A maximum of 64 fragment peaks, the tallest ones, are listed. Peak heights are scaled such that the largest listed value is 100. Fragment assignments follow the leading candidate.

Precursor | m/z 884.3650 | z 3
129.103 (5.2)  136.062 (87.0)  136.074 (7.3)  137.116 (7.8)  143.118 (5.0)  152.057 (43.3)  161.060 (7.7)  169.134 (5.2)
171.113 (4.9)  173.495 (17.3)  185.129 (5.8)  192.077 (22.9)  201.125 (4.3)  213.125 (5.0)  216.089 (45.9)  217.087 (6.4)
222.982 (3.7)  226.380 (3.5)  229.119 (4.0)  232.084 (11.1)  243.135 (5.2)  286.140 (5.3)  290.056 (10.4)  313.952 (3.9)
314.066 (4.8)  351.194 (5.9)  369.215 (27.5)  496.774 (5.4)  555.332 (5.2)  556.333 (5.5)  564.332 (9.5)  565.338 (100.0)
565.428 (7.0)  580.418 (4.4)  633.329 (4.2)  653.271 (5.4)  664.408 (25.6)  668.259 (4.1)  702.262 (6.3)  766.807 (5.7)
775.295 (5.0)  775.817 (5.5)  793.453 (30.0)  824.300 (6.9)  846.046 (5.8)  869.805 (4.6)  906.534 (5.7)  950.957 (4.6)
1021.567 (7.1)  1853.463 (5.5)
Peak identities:
185.129 → y1 +R(+10.01)
369.215 → y3 +PS
565.338 → y5 +PV
664.408 → y6 +V
793.453 → y7 +E
906.534 → y8 +L
1021.567 → y9 +D
633.329 → y11++ +DE
171.113 → b2 +VA
286.140 → b3 +D
702.262 → b13-H3PO4++
824.300 → b15-H3PO4++
143.118 → a2
Best match: VADAK(+8.01)GDS(+79.97)ES(+79.97)EEDEDLEVPVPSR(+10.01)
Probability correct: 99%
Modified residues: a heavy SILAC label on K5, phosphorylation on S8, phosphorylation on S10 and a heavy SILAC label on R23
Formula: C89[13C]12H163N21[15N]6O51P2
Intensity explained: 37%
Protein: cAMP-dependent protein kinase type II-alpha regulatory subunit (PRKAR2A, P13861)
Residues the ladder does not order: V1-A2, A4-E12, D13-E14, P19-V20, P21-S22

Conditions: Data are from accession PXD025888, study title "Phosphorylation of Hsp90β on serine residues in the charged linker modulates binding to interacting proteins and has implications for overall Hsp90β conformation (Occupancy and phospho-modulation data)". The sample originates from Homo sapiens. These spectra were measured on Orbitrap Fusion.